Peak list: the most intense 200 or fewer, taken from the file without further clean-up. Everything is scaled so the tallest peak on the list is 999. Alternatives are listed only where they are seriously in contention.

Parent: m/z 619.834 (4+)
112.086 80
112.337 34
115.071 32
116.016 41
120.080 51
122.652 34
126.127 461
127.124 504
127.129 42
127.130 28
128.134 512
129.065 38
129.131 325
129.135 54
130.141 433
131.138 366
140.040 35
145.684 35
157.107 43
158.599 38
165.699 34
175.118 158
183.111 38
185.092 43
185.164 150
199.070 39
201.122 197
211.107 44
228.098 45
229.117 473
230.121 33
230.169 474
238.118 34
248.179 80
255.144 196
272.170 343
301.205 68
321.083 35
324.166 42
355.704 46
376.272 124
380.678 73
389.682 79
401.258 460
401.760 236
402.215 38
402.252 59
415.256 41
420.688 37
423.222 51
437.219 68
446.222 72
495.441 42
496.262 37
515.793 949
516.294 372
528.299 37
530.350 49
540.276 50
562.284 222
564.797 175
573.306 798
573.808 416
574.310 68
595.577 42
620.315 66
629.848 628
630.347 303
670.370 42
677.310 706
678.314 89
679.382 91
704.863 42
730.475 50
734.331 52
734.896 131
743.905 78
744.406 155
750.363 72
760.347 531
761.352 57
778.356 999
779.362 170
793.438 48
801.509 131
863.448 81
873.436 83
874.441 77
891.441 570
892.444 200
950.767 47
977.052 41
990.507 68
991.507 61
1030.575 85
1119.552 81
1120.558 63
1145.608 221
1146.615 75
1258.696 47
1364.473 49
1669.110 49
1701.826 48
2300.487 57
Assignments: y1 = 175.118 | y2 = 272.170 | y4 = 730.475 | y5 = 801.509 | y5^2 = 401.258 | y8 = 1030.575 | y8^2 = 515.793 | y9 = 1145.608 | y9^2 = 573.306 | y10 = 1258.696 | y10^2 = 629.848 | y11^2 = 679.382 | y12^2 = 743.905 | y13^2 = 793.438 | b1 = 301.205 | b2 = 402.252 | b3 = 562.284 | b4 = 677.310 | b5 = 778.356 | b6 = 891.441 | b7 = 990.507 | b8 = 1119.552 | y1-H2O = 157.107 | y2-NH3 = 255.144 | y9-NH3^2 = 564.797 | y12-H2O^2 = 734.896 | b5-H2O = 760.347 | b6-H2O = 873.436 | a5 = 750.363 | a6 = 863.448 | internal-VE-CO = 201.122 | internal-VE-H2O = 211.107 | internal-VE = 229.117 | internal-ATK(tmt) = 530.350 | imm. R-NH3 = 112.086 | intact tag = 230.169 | reporter ion = 126.127 | reporter ion = 127.124 | reporter ion = 127.129 | reporter ion = 127.130 | reporter ion = 128.134 | reporter ion = 129.131 | reporter ion = 129.135 | reporter ion = 130.141 | reporter ion = 131.138 | internal-VE+i = 230.121 | y5^2+i = 401.760 | y8^2+i = 516.294 | y9^2+i = 573.808 | y9^2+2i = 574.310 | y10^2+i = 630.347 | b4+i = 678.314 | b5-H2O+i = 761.352 | b5+i = 779.362 | b6-H2O+i = 874.441 | b6+i = 892.444 | b7+i = 991.507 | b8+i = 1120.558 | y9+i = 1146.615
Interpretation: (tmt)-ATC(cam)DTIVEVLN(deam)GGDATK(tmt)PR
Probability correct: 99%
Also possible: none found
Modified residues: a TMT 6/10/11-plex tag on the N-terminus, carbamidomethylation on C3, deamidation on N11 and a TMT 6/10/11-plex tag on K17; Elemental formula: C99[13C]8H180N26[15N]2O36S; Theoretical neutral mass: 2475.3045 Da; Precursor neutral mass: 2475.307 Da; Stretches of unproven order: G12-D14, T16-K17

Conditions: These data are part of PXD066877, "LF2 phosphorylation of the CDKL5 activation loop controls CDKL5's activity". The specimen is from Chlamydomonas reinhardtii. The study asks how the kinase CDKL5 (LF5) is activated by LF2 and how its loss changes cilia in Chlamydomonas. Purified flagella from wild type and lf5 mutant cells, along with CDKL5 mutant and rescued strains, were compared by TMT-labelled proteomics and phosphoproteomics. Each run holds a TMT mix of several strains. Conditions of this sample: method: TMT 6-plex, Q Exactive Plus. Protease for the digest: trypsin. The fragments were produced by HCD.